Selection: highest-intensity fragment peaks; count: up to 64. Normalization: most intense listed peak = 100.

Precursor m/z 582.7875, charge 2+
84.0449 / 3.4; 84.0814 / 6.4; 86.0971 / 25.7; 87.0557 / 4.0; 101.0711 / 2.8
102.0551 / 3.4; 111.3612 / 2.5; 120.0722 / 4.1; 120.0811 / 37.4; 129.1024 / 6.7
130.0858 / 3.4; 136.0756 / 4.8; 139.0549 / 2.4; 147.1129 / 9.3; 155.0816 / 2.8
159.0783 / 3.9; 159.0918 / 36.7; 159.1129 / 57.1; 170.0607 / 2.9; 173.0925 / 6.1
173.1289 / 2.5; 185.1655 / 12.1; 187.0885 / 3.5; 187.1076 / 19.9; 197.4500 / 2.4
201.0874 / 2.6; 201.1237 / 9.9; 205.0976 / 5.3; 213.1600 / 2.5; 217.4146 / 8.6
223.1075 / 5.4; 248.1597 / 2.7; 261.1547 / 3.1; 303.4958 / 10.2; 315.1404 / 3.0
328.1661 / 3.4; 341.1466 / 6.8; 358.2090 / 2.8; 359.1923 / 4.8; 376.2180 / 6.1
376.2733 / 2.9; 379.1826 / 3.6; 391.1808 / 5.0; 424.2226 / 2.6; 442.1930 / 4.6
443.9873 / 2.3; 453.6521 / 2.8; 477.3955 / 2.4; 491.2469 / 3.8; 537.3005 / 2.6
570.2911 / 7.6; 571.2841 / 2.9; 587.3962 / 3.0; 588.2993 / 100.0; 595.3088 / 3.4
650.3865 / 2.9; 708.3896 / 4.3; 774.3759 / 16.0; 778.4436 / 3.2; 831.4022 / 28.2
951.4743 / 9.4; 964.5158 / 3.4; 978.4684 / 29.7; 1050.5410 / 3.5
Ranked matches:
  SVFGWPDQTK (confident)
Calculated monoisotopic mass: 1163.5611 Da | Precursor error: -0.6 ppm | Matched intensity: 68% | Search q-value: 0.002 | Precursor neutral mass: 1163.560 Da | Cleavage: one end was not made by the enzyme | Stretches of unproven order: S1-V2
Identified fragments:
* 84.0449 = immonium Q-NH3
* 84.0814 = immonium K-NH3
* 101.0711 = immonium Q
* 120.0811 = immonium F
* 129.1024 = y1-H2O+
* 130.0858 = y1-NH3+
* 147.1129 = y1+
* 159.0918 = immonium W
* 159.1129 = a2+
* 187.1076 = b2+
* 205.0976 = int. FG
* 248.1597 = y2+
* 341.1466 = int. PDQ
* 358.2090 = y3-H2O+
* 359.1923 = y3-NH3+
* 376.2180 = y3+
* 379.1826 = y6-NH3++
* 442.1930 = int. PDQT
* 491.2469 = y4+
* 570.2911 = y5-H2O+
* 588.2993 = y5+
* 774.3759 = y6+
* 831.4022 = y7+
* 978.4684 = y8+

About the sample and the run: Material from Drosophila melanogaster was analysed. Cells were separated with a subcellular protein fractionation kit with an adapted MNase step, then digested by iST with SP3. Peptides were run on nanoLC C18 with a 50-min gradient and DDA on a Q Exactive HF or Orbitrap Exploris 480. The sample: material: cultured cells; medium: Schneider's Drosophila medium; time: 48 h. Cleavage enzyme: trypsin. Mass spectrometer Q Exactive HF, fragmentation HCD.